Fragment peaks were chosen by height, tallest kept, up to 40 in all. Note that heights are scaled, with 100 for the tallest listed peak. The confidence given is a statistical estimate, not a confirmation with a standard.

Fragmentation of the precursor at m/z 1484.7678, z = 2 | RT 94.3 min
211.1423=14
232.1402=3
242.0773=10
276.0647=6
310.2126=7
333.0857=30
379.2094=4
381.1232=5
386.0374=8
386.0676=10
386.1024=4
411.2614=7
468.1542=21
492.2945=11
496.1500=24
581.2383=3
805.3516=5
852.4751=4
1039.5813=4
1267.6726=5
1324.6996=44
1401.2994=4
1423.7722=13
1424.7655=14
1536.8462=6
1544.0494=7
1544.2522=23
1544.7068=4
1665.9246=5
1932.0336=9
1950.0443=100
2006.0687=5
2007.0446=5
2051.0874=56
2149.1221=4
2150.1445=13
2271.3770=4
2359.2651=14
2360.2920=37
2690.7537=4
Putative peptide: DC[Carbamidomethyl]GYIPLVTPTSQIVGTQSVFNVLFGR (almost certain)
Elemental formula: C134H210N34O40S; Calculated monoisotopic mass: 2967.5164 Da; Matched intensity: 78%; Order not shown by the fragments: D1-C2, P6-L7, P10-Q13, T17-V20, F21-V23, G26-R27
Annotation: int IP at 211.1423, y_2 at 232.1402, b_2 at 276.0647, int PLV at 310.2126, b_3 at 333.0857, y_3 at 379.2094, int C[Carbamidomethyl]GY at 381.1232, int PLVT at 411.2614, a_4 at 468.1542, y_4 at 492.2945, b_4 at 496.1500, y_7 at 852.4751, y_11 at 1267.6726, y_12 at 1324.6996, y_13 at 1423.7722, y_13 isotope at 1424.7655, y_14 at 1536.8462, y_18-H2O at 1932.0336, y_18 at 1950.0443, y_19 at 2051.0874, y_20 at 2150.1445, y_22 at 2360.2920

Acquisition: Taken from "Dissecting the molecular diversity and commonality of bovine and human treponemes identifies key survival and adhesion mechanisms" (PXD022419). Conditions of this sample: organism: Treponema phagedenis; material: cell pellet. The proteins had been digested by trypsin. What were the spectra measured on? Q Exactive.